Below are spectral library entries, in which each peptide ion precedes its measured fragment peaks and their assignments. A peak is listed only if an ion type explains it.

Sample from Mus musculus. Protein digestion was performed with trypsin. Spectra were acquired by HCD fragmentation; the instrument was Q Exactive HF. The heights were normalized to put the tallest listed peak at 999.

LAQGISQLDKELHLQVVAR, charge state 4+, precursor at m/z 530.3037
157.133 999 a2
158.092 193 y1-NH3
175.118 744 y1
185.128 450 b2
246.154 178 y2
257.122 323 internal AQG
299.170 94 internal QGI
329.179 66 internal ISQ
345.224 169 y3
352.197 77 b4-H2O
411.748 96 y7++
444.288 303 y4
468.289 71 y8++
486.252 73 internal LDKE
545.976 89 y14+++
572.352 579 y5
596.859 203 y10++
654.372 195 y11++
685.435 698 y6
710.915 216 y12++
818.464 392 y14++
822.489 370 y7
903.511 185 y16++
935.567 183 y8
1064.601 183 y9
Certainty: 0.99